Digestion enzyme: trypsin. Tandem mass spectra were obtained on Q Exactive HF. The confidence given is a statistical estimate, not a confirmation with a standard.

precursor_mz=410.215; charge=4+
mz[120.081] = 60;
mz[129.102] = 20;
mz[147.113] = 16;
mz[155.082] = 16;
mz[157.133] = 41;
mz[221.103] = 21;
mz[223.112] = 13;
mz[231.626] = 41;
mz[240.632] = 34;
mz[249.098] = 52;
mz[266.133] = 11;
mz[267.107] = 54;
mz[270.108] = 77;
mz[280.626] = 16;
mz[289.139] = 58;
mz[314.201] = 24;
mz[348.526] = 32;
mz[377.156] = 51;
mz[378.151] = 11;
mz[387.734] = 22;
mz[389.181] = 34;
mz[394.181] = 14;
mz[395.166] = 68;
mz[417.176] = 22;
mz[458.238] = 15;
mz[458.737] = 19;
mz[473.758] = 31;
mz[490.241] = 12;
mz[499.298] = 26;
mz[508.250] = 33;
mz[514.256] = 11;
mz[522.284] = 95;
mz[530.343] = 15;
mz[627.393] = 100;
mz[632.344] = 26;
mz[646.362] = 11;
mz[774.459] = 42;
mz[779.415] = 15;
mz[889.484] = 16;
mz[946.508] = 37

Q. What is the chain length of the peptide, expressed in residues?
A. 14 residues long.

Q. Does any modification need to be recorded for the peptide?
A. The answer is no.

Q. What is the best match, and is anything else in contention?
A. EHQISPGDFPNLRK
ID confidence: 0.99

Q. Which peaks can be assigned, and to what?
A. imm F = 120.081 | y1-H2O+ = 129.102 | y1+ = 147.113 | internal PG = 155.082 | b2-H2O+ = 249.098 | b2+ = 267.107 | internal PGD = 270.108 | b5-H2O++ = 289.139 | y5++ = 314.201 | y9+++ = 348.526 | b3-H2O+ = 377.156 | y6++ = 387.734 | b3+ = 395.166 | internal PGDF = 417.176 | y8++ = 473.758 | b4-H2O+ = 490.241 | b4+ = 508.250 | y9++ = 522.284 | y4+ = 530.343 | y5+ = 627.393 | y6+ = 774.459 | y7+ = 889.484 | y8+ = 946.508

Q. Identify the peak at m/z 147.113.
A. It is y1+ at m/z 147.113: the last residue (K), charge 1+.

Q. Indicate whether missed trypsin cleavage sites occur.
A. 1: after R13.

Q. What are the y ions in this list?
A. y1, y4, y5, y6, y7, y8 and y9.

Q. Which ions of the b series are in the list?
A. b2, b3 and b4.